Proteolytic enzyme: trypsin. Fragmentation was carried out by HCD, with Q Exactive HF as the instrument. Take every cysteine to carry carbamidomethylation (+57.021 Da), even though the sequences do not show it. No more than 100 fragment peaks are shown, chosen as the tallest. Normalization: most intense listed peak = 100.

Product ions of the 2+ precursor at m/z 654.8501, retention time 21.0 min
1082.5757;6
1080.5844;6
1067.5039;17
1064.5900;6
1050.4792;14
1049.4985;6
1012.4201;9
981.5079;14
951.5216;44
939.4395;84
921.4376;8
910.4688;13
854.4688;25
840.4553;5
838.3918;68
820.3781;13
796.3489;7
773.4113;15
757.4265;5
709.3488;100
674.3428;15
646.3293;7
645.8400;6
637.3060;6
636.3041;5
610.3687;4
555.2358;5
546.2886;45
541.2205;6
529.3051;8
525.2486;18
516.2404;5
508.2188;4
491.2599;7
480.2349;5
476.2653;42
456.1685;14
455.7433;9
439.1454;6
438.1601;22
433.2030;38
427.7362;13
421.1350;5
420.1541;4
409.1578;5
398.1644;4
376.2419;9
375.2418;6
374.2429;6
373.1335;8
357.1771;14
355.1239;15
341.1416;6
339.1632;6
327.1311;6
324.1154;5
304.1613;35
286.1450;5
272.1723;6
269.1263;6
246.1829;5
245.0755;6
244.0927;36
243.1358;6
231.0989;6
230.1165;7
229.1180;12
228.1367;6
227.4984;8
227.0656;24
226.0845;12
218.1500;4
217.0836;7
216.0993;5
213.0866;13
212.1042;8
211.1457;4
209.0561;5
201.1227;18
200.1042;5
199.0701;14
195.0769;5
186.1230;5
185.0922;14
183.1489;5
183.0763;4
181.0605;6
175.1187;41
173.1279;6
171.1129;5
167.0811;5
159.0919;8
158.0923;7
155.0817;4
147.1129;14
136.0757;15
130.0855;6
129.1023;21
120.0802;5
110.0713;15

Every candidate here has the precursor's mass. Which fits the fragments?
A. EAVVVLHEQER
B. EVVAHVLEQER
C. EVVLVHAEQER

B, which is EVVAHVLEQER. Matched b and y fragment ions: 4 for A, 10 for B and 6 for C.

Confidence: 0.90
Ion assignments: 110.0713 immonium H, 158.0923 y1-17, 175.1187 y1, 201.1227 a2, 229.1180 b2, 304.1613 y2, 455.7433 y7^2, 491.2599 y8^2, 645.8400 prec-18^2, 646.3293 prec-17^2, 674.3428 y5, 773.4113 y6, 910.4688 y7, 981.5079 y8, 1080.5844 y9
Further peaks fit a co-eluting peptide: QDLPPLDEKPR (2+), giving 244.0927 b2, 272.1723 y2, 357.1771 b3, 529.3051 y4, 854.4688 y7, 951.5216 y8